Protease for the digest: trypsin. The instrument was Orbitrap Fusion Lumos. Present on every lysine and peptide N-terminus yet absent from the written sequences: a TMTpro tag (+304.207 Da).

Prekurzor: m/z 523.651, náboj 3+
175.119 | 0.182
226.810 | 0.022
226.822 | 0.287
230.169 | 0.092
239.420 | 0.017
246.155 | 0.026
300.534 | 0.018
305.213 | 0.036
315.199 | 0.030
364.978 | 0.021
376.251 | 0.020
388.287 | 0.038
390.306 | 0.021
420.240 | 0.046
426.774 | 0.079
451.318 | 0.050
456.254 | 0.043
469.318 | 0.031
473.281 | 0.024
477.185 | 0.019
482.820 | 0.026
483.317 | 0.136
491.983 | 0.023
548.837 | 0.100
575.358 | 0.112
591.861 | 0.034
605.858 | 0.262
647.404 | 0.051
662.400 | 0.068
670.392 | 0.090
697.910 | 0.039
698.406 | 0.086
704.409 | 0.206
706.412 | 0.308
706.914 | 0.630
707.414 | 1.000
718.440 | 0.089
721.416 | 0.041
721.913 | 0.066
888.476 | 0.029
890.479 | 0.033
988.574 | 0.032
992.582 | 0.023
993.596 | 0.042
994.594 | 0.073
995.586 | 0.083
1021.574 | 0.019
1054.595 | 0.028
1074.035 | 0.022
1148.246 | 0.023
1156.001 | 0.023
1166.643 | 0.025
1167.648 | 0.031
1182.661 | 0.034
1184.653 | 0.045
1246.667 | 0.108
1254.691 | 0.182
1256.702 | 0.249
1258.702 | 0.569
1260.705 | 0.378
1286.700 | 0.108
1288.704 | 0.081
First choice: DKLMNLAR
Reliability: 0.99
Modified residues: only the fixed ones | Molecular formula: C56[13C]14H123N15[15N]4O18S | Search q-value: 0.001 | Neutral mass: 1567.931 Da | Order not fixed by the main ion series: none
Peak annotations:
175.119,y1 +R
246.155,y2 +A
473.281,y4 +NL
575.358,y7++ +KLM
420.240,b1 +D
426.774,b2++ +K
483.317,b3++ +L
548.837,b4++ +M
605.858,b5++ +N
662.400,b6++ +L
697.910,b7++ +A
456.254,y4-NH3
305.213,whole tag